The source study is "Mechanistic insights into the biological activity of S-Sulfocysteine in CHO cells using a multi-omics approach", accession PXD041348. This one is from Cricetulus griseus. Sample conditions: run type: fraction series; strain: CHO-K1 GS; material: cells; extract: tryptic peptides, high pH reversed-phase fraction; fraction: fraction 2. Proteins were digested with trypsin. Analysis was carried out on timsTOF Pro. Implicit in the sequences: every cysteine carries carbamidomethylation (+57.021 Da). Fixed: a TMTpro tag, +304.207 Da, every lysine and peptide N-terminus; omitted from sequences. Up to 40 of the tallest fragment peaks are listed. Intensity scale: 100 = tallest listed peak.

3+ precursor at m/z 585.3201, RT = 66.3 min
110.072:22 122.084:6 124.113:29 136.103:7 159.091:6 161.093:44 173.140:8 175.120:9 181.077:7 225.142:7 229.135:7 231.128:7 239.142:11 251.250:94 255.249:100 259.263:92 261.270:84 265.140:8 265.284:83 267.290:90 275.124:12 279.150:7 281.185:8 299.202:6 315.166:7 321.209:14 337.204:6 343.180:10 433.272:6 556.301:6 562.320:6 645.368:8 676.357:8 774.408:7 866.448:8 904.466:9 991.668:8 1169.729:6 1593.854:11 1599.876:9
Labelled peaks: y1 +R 175.120 | y8 866.448 | b1 +Q 433.272 | b2 +E 562.320 | b3 +N 676.357 | Imm-H 110.072
Candidate peptides: {"QENLVGTHDAPIR": "very low"}